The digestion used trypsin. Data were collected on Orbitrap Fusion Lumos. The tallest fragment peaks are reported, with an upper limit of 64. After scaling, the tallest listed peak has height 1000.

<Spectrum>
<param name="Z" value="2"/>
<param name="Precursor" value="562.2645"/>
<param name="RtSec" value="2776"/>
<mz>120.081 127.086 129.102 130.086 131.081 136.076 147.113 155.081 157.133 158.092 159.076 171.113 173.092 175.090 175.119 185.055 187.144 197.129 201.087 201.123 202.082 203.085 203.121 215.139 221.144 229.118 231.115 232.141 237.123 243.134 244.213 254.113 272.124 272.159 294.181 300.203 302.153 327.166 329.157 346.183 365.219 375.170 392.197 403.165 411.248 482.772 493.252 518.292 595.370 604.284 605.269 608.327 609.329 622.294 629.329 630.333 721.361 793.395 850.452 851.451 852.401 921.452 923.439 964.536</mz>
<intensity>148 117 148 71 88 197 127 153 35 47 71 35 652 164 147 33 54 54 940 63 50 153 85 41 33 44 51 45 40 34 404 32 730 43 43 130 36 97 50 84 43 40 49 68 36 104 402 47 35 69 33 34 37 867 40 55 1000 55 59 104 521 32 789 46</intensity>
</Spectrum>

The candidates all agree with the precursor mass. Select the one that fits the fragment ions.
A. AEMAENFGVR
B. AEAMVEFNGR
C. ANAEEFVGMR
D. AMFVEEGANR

B (AEAMVEFNGR). b and y ion matches: 5 for A, 11 for B, 2 for C and 3 for D.

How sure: very strong, 99%
Assignments: 120.081 F immonium | 158.092 y1-NH3 | 173.092 a2 | 175.090 int(AM-CO) | 175.119 y1 | 201.087 b2 | 201.123 int(VE-CO) | 203.085 int(AM) | 203.121 int(MV-CO) | 229.118 int(VE) | 231.115 int(MV) | 232.141 y2 | 254.113 b3-H2O | 272.124 b3 | 302.153 int(AMV) | 329.157 y3-NH3 | 346.183 y3 | 375.170 a4 | 403.165 b4 | 493.252 y4 | 604.284 y5-H2O | 605.269 y5-NH3 | 622.294 y5 | 721.361 y6 | 852.401 y7 | 923.439 y8